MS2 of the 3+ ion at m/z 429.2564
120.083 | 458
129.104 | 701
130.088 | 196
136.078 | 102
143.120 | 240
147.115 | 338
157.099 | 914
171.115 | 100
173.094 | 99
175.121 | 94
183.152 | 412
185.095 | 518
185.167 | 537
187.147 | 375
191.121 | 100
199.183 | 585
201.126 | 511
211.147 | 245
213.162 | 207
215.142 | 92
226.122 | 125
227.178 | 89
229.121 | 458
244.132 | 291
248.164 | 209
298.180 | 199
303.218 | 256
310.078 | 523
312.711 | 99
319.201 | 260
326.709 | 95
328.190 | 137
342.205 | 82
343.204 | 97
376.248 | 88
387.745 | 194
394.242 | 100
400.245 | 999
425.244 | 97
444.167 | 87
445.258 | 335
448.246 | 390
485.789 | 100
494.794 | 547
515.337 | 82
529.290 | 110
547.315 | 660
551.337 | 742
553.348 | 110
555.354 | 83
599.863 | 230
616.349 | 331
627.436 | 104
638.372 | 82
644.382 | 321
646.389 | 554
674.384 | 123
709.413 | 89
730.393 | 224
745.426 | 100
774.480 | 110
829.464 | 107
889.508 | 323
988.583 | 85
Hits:
1) SPLVDKVVEATK - almost certain, 99%
PTMs: none
Chemical formula: C57H100N14O19
Explained intensity: 68%
Bonds covered: 11 of 11
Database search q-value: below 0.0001
Measured neutral mass: 1284.747 Da
Marked peaks:
400.245: y11(3+)
157.099: a2
551.337: y10(2+)
129.104: y1-18
547.315: y5
646.389: y6
494.794: y9(2+)
185.167: internal LV-28
185.095: b2
201.126: internal VE-28
229.121: internal VE
183.152: internal PL-28
448.246: y4
147.115: y1
445.258: y8(2+)
889.508: y8
244.132: internal DK
319.201: y3
211.147: internal PL
599.863: y11(2+)
248.164: y2
213.162: internal LV
298.180: b3
130.088: y1-17
387.745: y7(2+)
328.190: internal LVD
774.480: y7
485.789: y9-18(2+)
173.094: internal AT
425.244: internal PLVD
343.204: internal VDK
988.583: y9

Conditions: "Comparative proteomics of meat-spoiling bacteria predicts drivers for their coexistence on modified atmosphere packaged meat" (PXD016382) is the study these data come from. The sample: material: bacterial cells; medium: meat simulation medium; time: exponential growth phase. Proteins were subjected to digestion with trypsin. The fragmentation method was HCD, and the measurements were made on Q Exactive HF-X.